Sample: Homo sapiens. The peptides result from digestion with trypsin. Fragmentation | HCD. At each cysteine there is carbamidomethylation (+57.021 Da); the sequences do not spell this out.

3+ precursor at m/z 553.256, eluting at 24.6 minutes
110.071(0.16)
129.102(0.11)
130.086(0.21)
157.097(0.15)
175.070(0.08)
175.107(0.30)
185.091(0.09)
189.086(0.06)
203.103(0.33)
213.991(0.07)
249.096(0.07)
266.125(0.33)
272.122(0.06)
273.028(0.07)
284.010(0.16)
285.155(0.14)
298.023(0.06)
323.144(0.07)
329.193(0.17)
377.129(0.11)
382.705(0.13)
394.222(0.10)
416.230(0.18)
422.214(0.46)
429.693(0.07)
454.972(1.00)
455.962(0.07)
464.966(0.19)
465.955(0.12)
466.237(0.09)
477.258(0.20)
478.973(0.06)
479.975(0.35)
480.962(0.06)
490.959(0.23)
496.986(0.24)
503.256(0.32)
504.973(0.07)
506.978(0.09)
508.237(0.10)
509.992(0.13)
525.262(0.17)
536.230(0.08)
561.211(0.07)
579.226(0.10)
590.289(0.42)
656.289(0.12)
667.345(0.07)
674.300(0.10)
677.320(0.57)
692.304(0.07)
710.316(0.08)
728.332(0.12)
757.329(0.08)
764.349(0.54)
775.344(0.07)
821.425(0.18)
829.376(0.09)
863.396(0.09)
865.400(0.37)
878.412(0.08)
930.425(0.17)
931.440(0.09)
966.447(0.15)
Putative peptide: TTSSSDLTTSSSSSGPR, very strong, 99%
Mods: none
Chemical formula: C63H108N20O32
Calculated monoisotopic mass: 1656.7439 Da
Share of listed intensity explained: 37%
From protein: DDB1- and CUL4-associated factor 10 (DCAF10, Q5QP82)
Measured neutral mass: 1656.746 Da
Order not shown by the fragments: S3-D6, G15-R17
Labelled peaks: 175.107 (a(2)), 185.091 (b(2)-H2O), 203.103 (b(2)), 272.122 (b(3)-H2O), 329.193 (y(3)), 377.129 (SSSD internal), 503.256 (y(5)), 561.211 (b(6)-H2O), 579.226 (b(6)), 590.289 (y(6)), 674.300 (b(7)-H2O), 677.320 (y(7)), 692.304 (b(7)), 728.332 (y(15)++), 764.349 (y(8)), 775.344 (b(8)-H2O), 829.376 (p++), 865.400 (y(9)), 966.447 (y(10))